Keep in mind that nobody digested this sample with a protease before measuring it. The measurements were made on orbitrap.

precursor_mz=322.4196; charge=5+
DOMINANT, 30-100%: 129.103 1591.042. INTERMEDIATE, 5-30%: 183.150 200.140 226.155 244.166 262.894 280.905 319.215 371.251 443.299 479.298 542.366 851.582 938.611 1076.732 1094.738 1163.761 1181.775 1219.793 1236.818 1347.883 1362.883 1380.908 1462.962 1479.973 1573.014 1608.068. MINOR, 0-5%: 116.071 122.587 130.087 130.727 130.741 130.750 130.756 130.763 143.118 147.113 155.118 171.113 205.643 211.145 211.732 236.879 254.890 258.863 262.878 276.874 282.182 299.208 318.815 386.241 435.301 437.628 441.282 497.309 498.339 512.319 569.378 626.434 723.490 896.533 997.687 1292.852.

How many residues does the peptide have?
The peptide has 15 residues.

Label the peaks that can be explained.
y1-H2O	129.103
y13	1380.908
precursor	1608.068
y10	1094.738
b13-NH3	1347.883
y11	1181.775
y2	244.166
y14	1479.973
y11-H2O	1163.761
y2-H2O	226.155
int AK	200.140
b12	1236.818
b9	938.611
y7++	371.251
b12-NH3	1219.793
y4	443.299
y5	542.366
y1	147.113
y2++	122.587
y12-NH3	1292.852
y9	997.687
b2-NH3	211.145
y8++	435.301
b5-NH3	497.309
b3-NH3	282.182
y1-NH3	130.087
precursor-H2O^5	318.815
b3	299.208
int VAKS	386.241
int VA-CO	143.118
int VA	171.113
b4-NH3++	205.643
int KSPK	441.282

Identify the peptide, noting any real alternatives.
KVAKSPKKAKVAKPK 99%

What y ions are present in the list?
y1, y2, y4, y5, y7, y8, y9, y10, y11, y13 and y14.

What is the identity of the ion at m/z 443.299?
The ion y4 gives the peak at m/z 443.299; it corresponds to the last 4 residues (AKPK), charge 1+.